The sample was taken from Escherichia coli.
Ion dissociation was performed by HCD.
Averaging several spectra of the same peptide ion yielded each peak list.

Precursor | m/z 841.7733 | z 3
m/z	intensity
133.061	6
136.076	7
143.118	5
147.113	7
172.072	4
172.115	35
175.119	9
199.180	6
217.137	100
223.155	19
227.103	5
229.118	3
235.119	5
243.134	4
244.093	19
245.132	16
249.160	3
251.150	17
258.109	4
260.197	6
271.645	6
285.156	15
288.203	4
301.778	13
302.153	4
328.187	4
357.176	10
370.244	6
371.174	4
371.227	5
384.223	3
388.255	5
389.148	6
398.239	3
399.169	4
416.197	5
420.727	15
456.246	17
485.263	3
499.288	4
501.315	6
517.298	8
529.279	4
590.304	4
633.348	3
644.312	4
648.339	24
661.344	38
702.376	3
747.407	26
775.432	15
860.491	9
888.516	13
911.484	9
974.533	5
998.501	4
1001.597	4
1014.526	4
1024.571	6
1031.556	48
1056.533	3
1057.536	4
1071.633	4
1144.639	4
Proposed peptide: LGSQFH(ph)IPHGLANALLIC(cam)NVIR (0.60); or anything else (0.40)
Fragment ions:
mz,ion
143.118,a2
175.119,y1
288.203,y2
370.244,y3-NH3
501.315,y4
644.312,y5-NH3
661.344,y5
1071.633,y9